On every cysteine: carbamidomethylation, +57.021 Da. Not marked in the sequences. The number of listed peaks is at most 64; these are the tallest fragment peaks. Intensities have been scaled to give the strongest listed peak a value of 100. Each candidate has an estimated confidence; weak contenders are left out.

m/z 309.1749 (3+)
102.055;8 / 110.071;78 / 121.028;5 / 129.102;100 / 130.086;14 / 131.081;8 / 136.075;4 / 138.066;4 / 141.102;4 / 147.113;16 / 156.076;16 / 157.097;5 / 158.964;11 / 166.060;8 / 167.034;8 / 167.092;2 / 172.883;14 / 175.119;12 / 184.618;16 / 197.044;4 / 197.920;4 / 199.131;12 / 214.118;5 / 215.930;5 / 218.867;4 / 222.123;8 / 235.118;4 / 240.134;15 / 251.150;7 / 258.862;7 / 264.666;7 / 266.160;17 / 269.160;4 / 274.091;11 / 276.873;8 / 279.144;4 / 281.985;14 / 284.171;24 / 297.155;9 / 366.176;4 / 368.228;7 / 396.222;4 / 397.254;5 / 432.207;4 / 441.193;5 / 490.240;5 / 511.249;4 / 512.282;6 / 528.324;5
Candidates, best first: {"KVADDLHK": "near certain, 98%"}
PTMs: none | Molecular formula: C40H68N12O13 | Theoretical neutral mass: 924.5029 Da | Error: -0.0 ppm | Explained intensity: 52% | Bonds covered: 4 of 7 | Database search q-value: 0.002 | Protein match: Kinectin 1 (Ktn1, A0A8I6A4W2) | Residues: 1252-1259 | Measured neutral mass: 924.503 Da | Order not shown by the fragments: K1-D4
Ion assignments:
102.055;8 (?) / 110.071;78 (Imm-H) / 121.028;5 (?) / 129.102;100 (y1-H2O) / 130.086;14 (y1-NH3) / 131.081;8 (?) / 136.075;4 (?) / 138.066;4 (?) / 141.102;4 (b3-H2O^2) / 147.113;16 (y1) / 156.076;16 (?) / 157.097;5 (?) / 158.964;11 (?) / 166.060;8 (?) / 167.034;8 (?) / 167.092;2 (?) / 172.883;14 (?) / 175.119;12 (?) / 184.618;16 (?) / 197.044;4 (?) / 197.920;4 (?) / 199.131;12 (y3^2) / 214.118;5 (?) / 215.930;5 (?) / 218.867;4 (?) / 222.123;8 (?) / 235.118;4 (?) / 240.134;15 (?) / 251.150;7 (?) / 258.862;7 (?) / 264.666;7 (?) / 266.160;17 (y2-H2O) / 269.160;4 (?) / 274.091;11 (?) / 276.873;8 (?) / 279.144;4 (?) / 281.985;14 (?) / 284.171;24 (y2) / 297.155;9 (?) / 366.176;4 (DLH internal) / 368.228;7 (?) / 396.222;4 (b4-H2O) / 397.254;5 (y3) / 432.207;4 (?) / 441.193;5 (?) / 490.240;5 (?) / 511.249;4 (b5-H2O) / 512.282;6 (y4) / 528.324;5 (?)

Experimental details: Origin (species): Rattus norvegicus. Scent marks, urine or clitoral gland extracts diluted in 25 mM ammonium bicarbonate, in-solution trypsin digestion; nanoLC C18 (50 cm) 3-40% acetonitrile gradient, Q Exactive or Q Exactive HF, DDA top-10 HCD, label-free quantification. Recorded for this sample: method: nanoLC-MS/MS, data-dependent acquisition, label-free. Proteolysis: trypsin.